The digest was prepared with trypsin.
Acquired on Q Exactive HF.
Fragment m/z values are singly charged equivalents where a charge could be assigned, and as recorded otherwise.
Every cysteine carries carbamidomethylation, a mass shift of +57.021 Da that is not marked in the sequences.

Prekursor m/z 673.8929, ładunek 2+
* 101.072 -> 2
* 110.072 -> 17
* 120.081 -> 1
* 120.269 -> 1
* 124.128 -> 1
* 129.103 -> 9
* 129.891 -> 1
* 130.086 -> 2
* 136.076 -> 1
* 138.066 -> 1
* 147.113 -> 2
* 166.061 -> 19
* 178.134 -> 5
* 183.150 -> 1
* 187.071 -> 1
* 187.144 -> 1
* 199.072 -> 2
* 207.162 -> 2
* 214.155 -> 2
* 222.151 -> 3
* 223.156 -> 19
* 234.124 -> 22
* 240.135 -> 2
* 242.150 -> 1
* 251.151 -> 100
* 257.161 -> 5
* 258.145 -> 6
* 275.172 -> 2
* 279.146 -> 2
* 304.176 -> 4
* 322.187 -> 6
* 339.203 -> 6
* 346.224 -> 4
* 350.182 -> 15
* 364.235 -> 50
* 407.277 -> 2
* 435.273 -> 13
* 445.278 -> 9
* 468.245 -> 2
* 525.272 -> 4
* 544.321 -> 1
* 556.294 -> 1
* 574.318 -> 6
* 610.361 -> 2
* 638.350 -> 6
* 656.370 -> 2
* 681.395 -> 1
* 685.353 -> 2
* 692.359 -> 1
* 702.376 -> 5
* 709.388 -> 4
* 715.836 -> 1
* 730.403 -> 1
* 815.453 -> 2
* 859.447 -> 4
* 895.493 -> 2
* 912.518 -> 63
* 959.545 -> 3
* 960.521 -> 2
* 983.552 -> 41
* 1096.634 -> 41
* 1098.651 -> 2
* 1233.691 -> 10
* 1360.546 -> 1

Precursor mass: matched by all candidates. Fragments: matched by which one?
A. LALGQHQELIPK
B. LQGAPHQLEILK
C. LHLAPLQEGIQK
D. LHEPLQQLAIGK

C: LHLAPLQEGIQK.

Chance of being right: 99%
Ion assignments: 147.11 -> y1, 275.17 -> y2, 445.28 -> y4, 574.32 -> y5, 702.38 -> y6, 815.45 -> y7, 912.52 -> y8, 983.55 -> y9, 1096.63 -> y10, 1233.69 -> y11, 251.15 -> b2, 364.24 -> b3, 435.27 -> b4, 959.55 -> b9, 129.10 -> y1-18, 130.09 -> y1-17, 257.16 -> y2-18, 258.15 -> y2-17, 685.35 -> y6-17, 895.49 -> y8-17, 346.22 -> b3-18, 223.16 -> a2, 407.28 -> a4, 187.07 -> int(EG), 214.16 -> int(LQ-28), 242.15 -> int(LQ), 322.19 -> int(HLA), 339.20 -> int(PLQ), 468.25 -> int(PLQE), 638.35 -> int(PLQEGI), 101.07 -> imm Q, 110.07 -> imm H